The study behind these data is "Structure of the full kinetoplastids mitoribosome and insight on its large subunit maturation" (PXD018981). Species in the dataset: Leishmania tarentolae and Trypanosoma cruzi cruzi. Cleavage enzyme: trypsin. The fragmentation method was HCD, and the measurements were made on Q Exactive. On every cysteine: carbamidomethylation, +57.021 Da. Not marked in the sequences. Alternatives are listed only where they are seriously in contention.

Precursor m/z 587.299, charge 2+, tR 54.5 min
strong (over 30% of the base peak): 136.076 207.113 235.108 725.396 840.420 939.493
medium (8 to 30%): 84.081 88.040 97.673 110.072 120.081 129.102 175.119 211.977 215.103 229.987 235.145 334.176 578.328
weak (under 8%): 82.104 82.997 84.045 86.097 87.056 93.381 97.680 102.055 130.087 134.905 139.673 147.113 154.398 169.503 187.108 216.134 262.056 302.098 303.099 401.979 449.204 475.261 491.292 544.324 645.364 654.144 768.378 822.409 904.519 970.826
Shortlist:
1. AYVDFSSTKR | 99%
Mods: none; Formula: C52H80N14O17; Calculated monoisotopic mass: 1172.5826 Da; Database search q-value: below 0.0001; From protein: Uncharacterized protein (LtaPh_2830000, A0A640KL84); Measured neutral mass: 1172.583 Da; Residues the ladder does not order: A1-Y2, S7-K9
Ions assigned: 84.081 -> imm(K-NH3); 88.040 -> imm(D); 120.081 -> imm(F); 136.076 -> imm(Y); 175.119 -> y1; 187.108 -> int(VD-CO); 207.113 -> a2; 215.103 -> int(VD); 235.108 -> b2; 334.176 -> b3; 449.204 -> b4; 491.292 -> y4; 578.328 -> y5; 725.396 -> y6; 822.409 -> y7-H2O; 840.420 -> y7; 939.493 -> y8